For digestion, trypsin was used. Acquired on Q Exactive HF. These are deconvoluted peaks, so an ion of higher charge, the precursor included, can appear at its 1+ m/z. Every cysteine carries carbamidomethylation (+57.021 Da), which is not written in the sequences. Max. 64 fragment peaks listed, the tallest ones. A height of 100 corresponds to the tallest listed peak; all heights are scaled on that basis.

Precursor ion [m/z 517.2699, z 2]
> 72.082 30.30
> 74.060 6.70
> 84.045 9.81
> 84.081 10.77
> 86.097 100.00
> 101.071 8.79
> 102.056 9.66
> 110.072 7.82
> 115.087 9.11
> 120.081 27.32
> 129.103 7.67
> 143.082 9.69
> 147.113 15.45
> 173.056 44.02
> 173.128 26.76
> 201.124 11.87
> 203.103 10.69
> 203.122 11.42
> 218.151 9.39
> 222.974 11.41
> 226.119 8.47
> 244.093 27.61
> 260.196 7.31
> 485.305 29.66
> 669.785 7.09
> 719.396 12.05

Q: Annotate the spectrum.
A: y1 +K at 147.113, y2 +L at 260.196, y4 +PQ at 485.305, b2 +DG at 173.056, b3 +A at 244.093, y1-H2O at 129.103, int AA-CO at 115.087, int AA at 143.082, int PQ at 226.119, immonium Q-NH3 at 84.045, immonium K-NH3 at 84.081, immonium L/I at 86.097, immonium Q at 101.071

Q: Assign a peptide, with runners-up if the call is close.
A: DGAAAYPQLK (99%)

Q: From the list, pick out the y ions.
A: y1, y2 and y4.

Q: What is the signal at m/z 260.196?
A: Ion: y2. m/z: 260.196. Corresponds to the last 2 residues (LK), charge 1+.